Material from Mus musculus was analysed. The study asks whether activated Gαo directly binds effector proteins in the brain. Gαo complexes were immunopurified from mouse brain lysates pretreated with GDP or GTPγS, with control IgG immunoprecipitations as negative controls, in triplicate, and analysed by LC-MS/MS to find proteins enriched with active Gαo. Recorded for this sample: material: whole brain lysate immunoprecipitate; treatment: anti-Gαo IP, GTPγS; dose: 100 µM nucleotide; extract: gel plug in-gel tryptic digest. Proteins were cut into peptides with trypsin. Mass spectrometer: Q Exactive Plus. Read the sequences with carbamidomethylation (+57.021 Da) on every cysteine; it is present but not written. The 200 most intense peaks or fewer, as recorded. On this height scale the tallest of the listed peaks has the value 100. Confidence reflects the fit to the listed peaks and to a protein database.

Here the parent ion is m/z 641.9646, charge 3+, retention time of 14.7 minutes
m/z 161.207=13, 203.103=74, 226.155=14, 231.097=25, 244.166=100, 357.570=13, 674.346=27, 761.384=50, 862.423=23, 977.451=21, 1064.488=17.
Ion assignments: 244.166 (y2+), 674.346 (y6+), 761.384 (y7+), 862.423 (y8+), 977.451 (y9+), 1064.488 (y10+), 231.097 (b2+), 226.155 (y2-H2O+), 203.103 (a2+)
Candidate peptides:
  TEKEEDKSDTSSSQQPK | strong
PTMs: none
Elemental formula: C76H126N22O36
Calculated mass: 1922.8705 Da
Precursor error: +0.8 ppm
Matched intensity: 93%
Cleavages seen: 7 of 16
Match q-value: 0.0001
Protein match: Protein piccolo (Pclo, Q9QYX7)
Species: Mus musculus
Measured neutral mass: 1922.872 Da